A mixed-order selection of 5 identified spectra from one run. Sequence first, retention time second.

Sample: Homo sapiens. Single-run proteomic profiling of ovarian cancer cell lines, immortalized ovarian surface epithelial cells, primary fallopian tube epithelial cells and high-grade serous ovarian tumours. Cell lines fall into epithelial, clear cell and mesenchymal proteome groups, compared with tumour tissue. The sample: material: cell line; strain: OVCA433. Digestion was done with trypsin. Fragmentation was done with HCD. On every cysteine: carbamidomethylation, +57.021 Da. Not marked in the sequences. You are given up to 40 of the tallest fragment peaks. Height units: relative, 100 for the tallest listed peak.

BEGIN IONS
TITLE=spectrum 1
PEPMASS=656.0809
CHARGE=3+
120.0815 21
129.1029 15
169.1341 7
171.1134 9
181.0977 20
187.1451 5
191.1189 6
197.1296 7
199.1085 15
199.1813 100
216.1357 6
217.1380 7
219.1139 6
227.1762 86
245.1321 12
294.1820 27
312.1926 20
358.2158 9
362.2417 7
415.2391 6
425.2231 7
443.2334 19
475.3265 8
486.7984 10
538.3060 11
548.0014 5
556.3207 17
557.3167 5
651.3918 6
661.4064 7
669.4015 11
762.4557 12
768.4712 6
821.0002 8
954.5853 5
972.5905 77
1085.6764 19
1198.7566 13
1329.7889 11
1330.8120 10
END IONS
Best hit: LIVPTIMLLPLTWLSKK 0.99
Fragment annotation: y3 (362.2417), y4 (475.3265), y5 (661.4064), y6 (762.4557), y8 (972.5905), y8²⁺ (486.7984), y9 (1085.6764), y10 (1198.7566), y11 (1329.7889), y14²⁺ (821.0002), b2 (227.1762), b7 (768.4712), y1-H2O (129.1029), y8-H2O (954.5853), a2 (199.1813), VP-CO internal (169.1341), PT-CO internal (171.1134), PT-H2O internal (181.0977), VP internal (197.1296), PT internal (199.1085), SK internal (216.1357), IM-CO internal (217.1380), IM internal (245.1321), PTI-H2O internal (294.1820), PTI internal (312.1926), IML internal (358.2158), PTIM internal (443.2334), PTIML internal (556.3207), PTIMLL internal (669.4015)
tR = 250.7 min

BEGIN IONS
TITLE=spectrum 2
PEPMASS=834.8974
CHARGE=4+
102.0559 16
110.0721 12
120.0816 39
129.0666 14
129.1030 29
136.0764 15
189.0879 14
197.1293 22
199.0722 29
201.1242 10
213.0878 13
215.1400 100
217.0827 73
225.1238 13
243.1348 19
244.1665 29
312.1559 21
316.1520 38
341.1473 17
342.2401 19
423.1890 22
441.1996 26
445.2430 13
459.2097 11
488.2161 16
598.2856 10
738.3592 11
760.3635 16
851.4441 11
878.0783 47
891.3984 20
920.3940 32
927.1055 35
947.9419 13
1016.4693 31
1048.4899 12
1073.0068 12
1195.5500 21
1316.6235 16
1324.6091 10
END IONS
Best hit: EISEVFPDQFIHLGGDEVEFKCWESNPK 0.99
Fragment annotation: y2 (244.1665), y4 (445.2430), y6 (760.3635), y7 (920.3940), y8 (1048.4899), y9 (1195.5500), y9²⁺ (598.2856), y10 (1324.6091), y15²⁺ (891.3984), y16²⁺ (947.9419), y17²⁺ (1016.4693), y18²⁺ (1073.0068), y22²⁺ (1316.6235), y22³⁺ (878.0783), y23³⁺ (927.1055), b2 (243.1348), b4 (459.2097), y1-H2O (129.1030), b2-H2O (225.1238), b3-H2O (312.1559), b4-H2O (441.1996), a1 (102.0559), a2 (215.1400), SE-CO internal (189.0879), SE-H2O internal (199.0722), IS internal (201.1242), PD internal (213.0878), SE internal (217.0827), SEV internal (316.1520), PDQ internal (341.1473), FPDQ internal (488.2161), PDQFIH internal (738.3592), imm H (110.0721), imm F (120.0816)
tR = 224.3 min

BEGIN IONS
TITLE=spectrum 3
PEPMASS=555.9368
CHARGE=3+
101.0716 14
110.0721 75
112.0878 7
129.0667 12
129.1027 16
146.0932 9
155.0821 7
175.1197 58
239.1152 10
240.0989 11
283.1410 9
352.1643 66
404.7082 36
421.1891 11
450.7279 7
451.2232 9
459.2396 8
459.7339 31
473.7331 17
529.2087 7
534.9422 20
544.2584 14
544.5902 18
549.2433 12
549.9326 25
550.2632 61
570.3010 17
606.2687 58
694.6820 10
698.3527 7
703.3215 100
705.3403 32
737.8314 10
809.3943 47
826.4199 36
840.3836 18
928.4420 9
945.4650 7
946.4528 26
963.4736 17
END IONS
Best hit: QQGLRQDHPGQMDR 0.99
Fragment annotation: y1 (175.1197), y3 (421.1891), y4 (549.2433), y5 (606.2687), y6 (703.3215), y6²⁺ (352.1643), y7 (840.3836), y12²⁺ (705.3403), b7 (826.4199), b8 (963.4736), b2-H2O (239.1152), b2-NH3 (240.0989), b7-NH3 (809.3943), b7-H2O²⁺ (404.7082), b8-H2O (945.4650), b8-NH3 (946.4528), b8-NH3²⁺ (473.7331), b13-NH3²⁺ (737.8314), a1 (101.0716), p-H2O³⁺ (549.9326), p-NH3³⁺ (550.2632), PG internal (155.0821), PGQ internal (283.1410), PGQMD internal (529.2087), imm H (110.0721), imm R-NH3 (112.0878)
tR = 35.6 min

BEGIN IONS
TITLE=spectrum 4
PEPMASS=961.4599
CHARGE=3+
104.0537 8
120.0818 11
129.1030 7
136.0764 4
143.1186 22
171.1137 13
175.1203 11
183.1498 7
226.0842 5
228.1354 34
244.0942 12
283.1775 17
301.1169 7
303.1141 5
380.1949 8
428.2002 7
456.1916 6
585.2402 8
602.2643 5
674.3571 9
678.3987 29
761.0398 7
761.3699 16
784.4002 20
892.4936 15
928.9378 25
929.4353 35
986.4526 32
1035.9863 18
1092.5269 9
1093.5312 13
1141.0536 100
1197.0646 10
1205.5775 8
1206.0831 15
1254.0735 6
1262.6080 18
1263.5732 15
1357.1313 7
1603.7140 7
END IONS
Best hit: GIGMNEPLVDCEGYPRSDVDLYQVR 0.99
Fragment annotation: y1 (175.1203), y5 (678.3987), y7 (892.4936), y11²⁺ (674.3571), y13²⁺ (784.4002), y15²⁺ (928.9378), y16²⁺ (986.4526), y17²⁺ (1035.9863), y18²⁺ (1092.5269), y19²⁺ (1141.0536), y20²⁺ (1205.5775), y21²⁺ (1262.6080), b2 (171.1137), b3 (228.1354), b6 (602.2643), y20-NH3²⁺ (1197.0646), b5-NH3 (456.1916), b6-NH3 (585.2402), a2 (143.1186), NE-H2O internal (226.0842), NE internal (244.0942), GMN internal (303.1141), imm M (104.0537), imm Y (136.0764), y15²⁺+i (929.4353), y20²⁺+i (1206.0831)
tR = 187.3 min

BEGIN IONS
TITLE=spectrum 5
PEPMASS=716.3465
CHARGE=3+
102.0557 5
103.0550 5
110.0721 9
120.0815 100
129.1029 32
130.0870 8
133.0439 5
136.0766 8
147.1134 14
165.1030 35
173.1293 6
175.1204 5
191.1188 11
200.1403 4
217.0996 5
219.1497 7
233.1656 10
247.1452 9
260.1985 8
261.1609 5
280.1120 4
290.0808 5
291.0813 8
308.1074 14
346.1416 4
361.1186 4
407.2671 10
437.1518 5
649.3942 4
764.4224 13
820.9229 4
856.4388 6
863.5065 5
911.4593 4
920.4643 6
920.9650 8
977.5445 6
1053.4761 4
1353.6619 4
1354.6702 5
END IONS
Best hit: FCEASAKDNFNVDEIFLK 0.99
Fragment annotation: y1 (147.1134), y2 (260.1985), y3 (407.2671), y5 (649.3942), y6 (764.4224), y16²⁺ (920.4643), b2 (308.1074), b3 (437.1518), y1-H2O (129.1029), y1-NH3 (130.0870), y16-H2O²⁺ (911.4593), a2 (280.1120), AK internal (200.1403), IF-CO internal (233.1656), IF internal (261.1609), CE internal (290.0808), CEA internal (361.1186), imm E (102.0557), imm F (120.0815), imm C(cam) (133.0439), y16²⁺+i (920.9650)
tR = 193.3 min